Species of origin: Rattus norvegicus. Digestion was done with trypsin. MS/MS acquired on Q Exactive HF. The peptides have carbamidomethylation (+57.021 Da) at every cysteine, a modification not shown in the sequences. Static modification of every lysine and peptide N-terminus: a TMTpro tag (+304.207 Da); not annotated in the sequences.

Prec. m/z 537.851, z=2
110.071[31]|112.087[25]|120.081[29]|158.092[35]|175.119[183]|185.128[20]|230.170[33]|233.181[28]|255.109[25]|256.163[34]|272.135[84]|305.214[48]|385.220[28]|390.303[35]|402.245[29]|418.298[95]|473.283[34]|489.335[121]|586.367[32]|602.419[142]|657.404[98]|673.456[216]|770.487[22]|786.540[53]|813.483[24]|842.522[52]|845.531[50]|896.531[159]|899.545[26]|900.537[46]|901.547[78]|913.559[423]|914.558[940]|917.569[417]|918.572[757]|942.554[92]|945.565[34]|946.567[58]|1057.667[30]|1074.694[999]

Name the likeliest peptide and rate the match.
IALALNR (99%)

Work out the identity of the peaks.
1074.694 is precursor; 673.456 is b4; 175.119 is y1; 602.419 is b3; 489.335 is b2; 657.404 is y6; 418.298 is b1; 272.135 is y2-NH3; 786.540 is b5; 305.214 is cleaved tag; 158.092 is y1-NH3; 390.303 is a1; 473.283 is y4; 586.367 is y5; 402.245 is y3; 385.220 is y3-NH3; 112.087 is Imm-R-NH3

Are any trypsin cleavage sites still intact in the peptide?
None.

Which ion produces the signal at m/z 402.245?
Ion: y3. m/z: 402.245. Corresponds to the last 3 residues (LNR), charge 1+.